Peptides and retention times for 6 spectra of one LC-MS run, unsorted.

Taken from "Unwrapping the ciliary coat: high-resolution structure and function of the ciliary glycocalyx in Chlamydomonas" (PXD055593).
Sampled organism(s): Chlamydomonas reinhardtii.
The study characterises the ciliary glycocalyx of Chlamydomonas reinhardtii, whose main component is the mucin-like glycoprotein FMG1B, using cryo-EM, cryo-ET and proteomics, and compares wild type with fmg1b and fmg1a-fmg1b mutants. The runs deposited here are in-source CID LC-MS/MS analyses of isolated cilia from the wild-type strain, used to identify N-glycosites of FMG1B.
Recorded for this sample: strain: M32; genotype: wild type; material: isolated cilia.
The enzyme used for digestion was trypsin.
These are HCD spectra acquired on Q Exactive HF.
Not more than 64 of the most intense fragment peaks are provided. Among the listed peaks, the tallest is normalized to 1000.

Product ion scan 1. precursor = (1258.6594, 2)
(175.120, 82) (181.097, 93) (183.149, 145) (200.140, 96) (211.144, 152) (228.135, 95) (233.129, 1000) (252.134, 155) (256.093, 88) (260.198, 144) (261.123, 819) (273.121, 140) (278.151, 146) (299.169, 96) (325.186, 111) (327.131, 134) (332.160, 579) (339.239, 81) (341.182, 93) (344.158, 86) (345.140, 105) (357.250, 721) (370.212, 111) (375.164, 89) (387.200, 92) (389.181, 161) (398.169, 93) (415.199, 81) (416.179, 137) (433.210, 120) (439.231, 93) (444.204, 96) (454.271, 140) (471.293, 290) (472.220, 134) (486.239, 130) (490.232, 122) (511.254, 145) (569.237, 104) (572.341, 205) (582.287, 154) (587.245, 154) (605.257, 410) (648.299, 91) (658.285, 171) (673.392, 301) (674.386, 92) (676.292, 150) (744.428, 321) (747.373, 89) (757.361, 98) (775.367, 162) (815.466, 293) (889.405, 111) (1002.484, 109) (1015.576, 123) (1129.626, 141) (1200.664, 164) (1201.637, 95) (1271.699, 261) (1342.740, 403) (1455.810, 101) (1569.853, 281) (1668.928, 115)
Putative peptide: ATPYAGTDAVNIAAANSLAATTNPLK
ID confidence: 98%
Peak annotations: 252.134 b3-H2O; 260.198 y2; 273.121 int ANS; 325.186 int NPL; 332.160 int PYA; 339.239 y3-H2O; 344.158 int AANS; 345.140 int AGTD; 357.250 y3; 370.212 int NIAA; 389.181 int PYAG; 415.199 b4-H2O; 433.210 b4; 454.271 y4-NH3; 471.293 y4; 486.239 b5-H2O; 490.232 int PYAGT; 572.341 y5; 605.257 int PYAGTD; 673.392 y6; 744.428 y7; 815.466 y8; 1015.576 y10; 1129.626 y11; 1200.664 y12; 1271.699 y13; 1342.740 y14; 1455.810 y15; 1569.853 y16; 1668.928 y17
Elution time: 141.5 minutes

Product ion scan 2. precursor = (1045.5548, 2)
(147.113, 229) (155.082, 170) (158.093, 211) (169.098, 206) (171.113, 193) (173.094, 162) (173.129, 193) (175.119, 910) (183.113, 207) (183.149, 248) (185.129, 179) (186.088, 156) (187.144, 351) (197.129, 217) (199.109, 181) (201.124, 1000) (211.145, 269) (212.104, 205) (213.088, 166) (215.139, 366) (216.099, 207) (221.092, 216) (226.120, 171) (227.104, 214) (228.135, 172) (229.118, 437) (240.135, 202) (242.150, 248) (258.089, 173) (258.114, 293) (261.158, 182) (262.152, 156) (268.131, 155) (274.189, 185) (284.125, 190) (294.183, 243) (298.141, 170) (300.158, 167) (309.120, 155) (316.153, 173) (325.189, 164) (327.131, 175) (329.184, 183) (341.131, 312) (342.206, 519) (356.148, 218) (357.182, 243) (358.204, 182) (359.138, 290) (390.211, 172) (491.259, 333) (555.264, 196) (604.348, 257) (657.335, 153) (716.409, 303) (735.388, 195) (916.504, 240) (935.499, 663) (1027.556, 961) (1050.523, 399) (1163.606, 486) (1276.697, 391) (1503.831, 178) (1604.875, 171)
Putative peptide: DLQETNLLLDSLMLTQSR
ID confidence: 99%
Peak annotations: 158.093 y1-NH3; 175.119 y1; 201.124 a2; 229.118 b2; 262.152 y2; 298.141 int LDS-H2O; 316.153 int LDS; 329.184 a3; 342.206 int LLD; 357.182 b3; 390.211 y3; 491.259 y4; 604.348 y5; 735.388 y6; 935.499 y8; 1050.523 y9; 1163.606 y10; 1276.697 y11; 1503.831 y13; 1604.875 y14
Elution time: 172.5 minutes

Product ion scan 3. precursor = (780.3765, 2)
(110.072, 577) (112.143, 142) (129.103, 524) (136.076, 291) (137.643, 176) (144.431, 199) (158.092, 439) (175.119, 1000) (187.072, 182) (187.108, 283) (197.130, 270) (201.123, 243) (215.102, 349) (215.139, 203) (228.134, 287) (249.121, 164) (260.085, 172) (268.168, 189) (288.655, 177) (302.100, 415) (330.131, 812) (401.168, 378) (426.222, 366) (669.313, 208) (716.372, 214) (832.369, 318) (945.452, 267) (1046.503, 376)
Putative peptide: VDDAITLYQDNHR
ID confidence: 99%
Peak annotations: 110.072 immonium H; 136.076 immonium Y; 158.092 y1-NH3; 175.119 y1; 187.072 int DA; 187.108 a2; 197.130 int IT-H2O; 215.102 b2; 215.139 int IT; 302.100 int DDA; 330.131 b3; 401.168 b4; 426.222 y3; 669.313 y5; 832.369 y6; 945.452 y7; 1046.503 y8
Elution time: 78.5 minutes

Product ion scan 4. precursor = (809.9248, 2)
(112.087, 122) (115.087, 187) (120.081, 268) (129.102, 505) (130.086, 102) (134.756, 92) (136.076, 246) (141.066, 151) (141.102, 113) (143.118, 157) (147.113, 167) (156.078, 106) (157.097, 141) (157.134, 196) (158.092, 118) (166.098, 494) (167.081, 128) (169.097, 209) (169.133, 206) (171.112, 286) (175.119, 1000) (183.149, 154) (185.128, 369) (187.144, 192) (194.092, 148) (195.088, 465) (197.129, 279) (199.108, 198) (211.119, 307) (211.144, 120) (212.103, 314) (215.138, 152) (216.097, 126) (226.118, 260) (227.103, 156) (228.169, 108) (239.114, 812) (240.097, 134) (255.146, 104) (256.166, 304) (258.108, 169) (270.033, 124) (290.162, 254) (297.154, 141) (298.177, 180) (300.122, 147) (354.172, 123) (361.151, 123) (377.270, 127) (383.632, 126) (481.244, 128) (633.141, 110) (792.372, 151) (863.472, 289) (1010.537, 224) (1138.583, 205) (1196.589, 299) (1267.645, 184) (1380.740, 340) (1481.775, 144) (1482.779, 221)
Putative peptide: HTLEQFGVSQFGIR
ID confidence: 99%
Peak annotations: 112.087 immonium R-NH3; 120.081 immonium F; 158.092 y1-NH3; 175.119 y1; 211.119 a2; 239.114 b2; 481.244 b4; 863.472 y8; 1010.537 y9; 1267.645 y11; 1380.740 y12; 1481.775 y13; 1482.779 y13 iso1
Elution time: 116.5 minutes

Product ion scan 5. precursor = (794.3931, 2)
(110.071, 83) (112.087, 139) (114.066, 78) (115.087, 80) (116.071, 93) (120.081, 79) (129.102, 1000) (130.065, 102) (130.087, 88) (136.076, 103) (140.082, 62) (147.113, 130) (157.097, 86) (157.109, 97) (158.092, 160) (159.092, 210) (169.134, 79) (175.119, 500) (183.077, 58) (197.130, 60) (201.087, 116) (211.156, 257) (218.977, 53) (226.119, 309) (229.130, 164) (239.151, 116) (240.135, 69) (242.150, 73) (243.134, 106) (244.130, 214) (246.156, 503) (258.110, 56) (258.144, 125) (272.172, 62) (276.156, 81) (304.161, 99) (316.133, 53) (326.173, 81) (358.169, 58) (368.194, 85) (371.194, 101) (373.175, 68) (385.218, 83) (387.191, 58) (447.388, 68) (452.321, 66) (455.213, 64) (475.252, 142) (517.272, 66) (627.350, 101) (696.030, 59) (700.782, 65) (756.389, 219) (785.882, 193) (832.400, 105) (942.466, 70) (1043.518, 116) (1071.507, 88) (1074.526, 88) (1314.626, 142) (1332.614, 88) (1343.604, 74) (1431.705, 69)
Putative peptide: RVEELEWEAAEAR
ID confidence: 99%
Peak annotations: 112.087 immonium R-NH3; 157.109 y1-H2O; 158.092 y1-NH3; 159.092 immonium W; 175.119 y1; 229.130 y2-NH3; 239.151 b2-NH3; 246.156 y2; 358.169 y3-NH3; 368.194 b3-NH3; 385.218 b3; 517.272 y5; 627.350 b5; 756.389 b6; 785.882 p-NH3 2+; 832.400 y7; 942.466 b7; 1043.518 a8; 1071.507 b8; 1074.526 y9; 1332.614 y11
Elution time: 87.2 minutes

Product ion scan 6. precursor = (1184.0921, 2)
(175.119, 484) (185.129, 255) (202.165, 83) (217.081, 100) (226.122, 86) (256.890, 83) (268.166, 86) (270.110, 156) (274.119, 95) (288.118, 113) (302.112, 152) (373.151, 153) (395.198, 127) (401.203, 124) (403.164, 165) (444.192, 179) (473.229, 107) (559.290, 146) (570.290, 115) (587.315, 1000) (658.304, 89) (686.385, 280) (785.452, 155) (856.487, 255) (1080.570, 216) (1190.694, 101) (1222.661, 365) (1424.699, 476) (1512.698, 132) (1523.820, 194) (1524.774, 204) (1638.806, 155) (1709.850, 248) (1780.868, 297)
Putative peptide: IATDWAADVSDAASHAVVPLSDR
ID confidence: 99%
Peak annotations: 175.119 y1; 185.129 b2; 217.081 int TD; 268.166 b3-H2O; 270.110 int ATD-H2O; 274.119 int DW-CO; 288.118 int ATD; 302.112 int DW; 373.151 int DWA; 401.203 b4; 403.164 int TDW; 444.192 int DWAA; 473.229 y4-NH3; 570.290 y5-NH3; 587.315 y5; 686.385 y6; 785.452 y7; 856.487 y8; 1080.570 y10; 1222.661 y12; 1424.699 y14; 1638.806 y16; 1709.850 y17; 1780.868 b18
Elution time: 146.4 minutes